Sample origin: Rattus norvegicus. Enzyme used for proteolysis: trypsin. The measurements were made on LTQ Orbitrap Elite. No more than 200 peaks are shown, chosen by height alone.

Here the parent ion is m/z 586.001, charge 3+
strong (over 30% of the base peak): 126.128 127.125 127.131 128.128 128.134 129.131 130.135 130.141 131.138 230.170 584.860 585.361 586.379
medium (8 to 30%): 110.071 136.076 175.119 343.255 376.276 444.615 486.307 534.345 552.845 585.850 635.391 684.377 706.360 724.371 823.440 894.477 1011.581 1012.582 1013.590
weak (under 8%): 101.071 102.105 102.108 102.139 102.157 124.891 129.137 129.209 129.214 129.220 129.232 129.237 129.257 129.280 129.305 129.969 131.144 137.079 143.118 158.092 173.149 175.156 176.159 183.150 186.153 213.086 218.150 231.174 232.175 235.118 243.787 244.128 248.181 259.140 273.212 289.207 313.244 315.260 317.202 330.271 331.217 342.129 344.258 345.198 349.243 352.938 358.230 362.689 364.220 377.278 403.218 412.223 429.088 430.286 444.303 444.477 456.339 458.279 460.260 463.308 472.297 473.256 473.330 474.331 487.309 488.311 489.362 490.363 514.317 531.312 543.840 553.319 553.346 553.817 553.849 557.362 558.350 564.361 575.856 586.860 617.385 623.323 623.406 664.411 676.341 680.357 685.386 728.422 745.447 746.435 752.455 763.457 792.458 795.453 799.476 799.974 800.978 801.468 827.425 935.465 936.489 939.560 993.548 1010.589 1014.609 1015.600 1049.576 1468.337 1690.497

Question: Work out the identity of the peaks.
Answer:
m/z 376.276: y1+
m/z 463.308: y2+
m/z 534.345: y3+
m/z 635.391: y4+
m/z 763.457: y5+
m/z 331.217: b1+
m/z 460.260: b2+
m/z 623.323: b3+
m/z 724.371: b4+
m/z 823.440: b5+
m/z 894.477: b6+
m/z 993.548: b7+
m/z 617.385: y4-H2O+
m/z 745.447: y5-H2O+
m/z 458.279: y7-H2O++
m/z 1014.609: y8-H2O+
m/z 1015.600: y8-NH3+
m/z 706.360: b4-H2O+
m/z 101.071: immonium Q
m/z 136.076: immonium Y
m/z 230.170: whole tag
m/z 126.128: reporter ion
m/z 127.125: reporter ion
m/z 127.131: reporter ion
m/z 128.128: reporter ion
m/z 128.134: reporter ion
m/z 129.131: reporter ion
m/z 129.137: reporter ion
m/z 130.135: reporter ion
m/z 130.141: reporter ion
m/z 131.138: reporter ion
m/z 131.144: reporter ion
m/z 137.079: immonium Y isotope
m/z 231.174: whole tag isotope
m/z 232.175: whole tag 2nd isotope
m/z 377.278: y1+ isotope

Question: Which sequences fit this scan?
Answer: [TMT6plex]-TEYTVAVQTASK[TMT6plex] (confident)

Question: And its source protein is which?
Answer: Phytanoyl-CoA hydroxylase-interacting protein-like (Phyhipl, Q6AYN4), residues 127 to 138; number of other genes with the same peptide: 1.

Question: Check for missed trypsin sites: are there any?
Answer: There are none.

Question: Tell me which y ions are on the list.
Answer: y1, y2, y3, y4 and y5.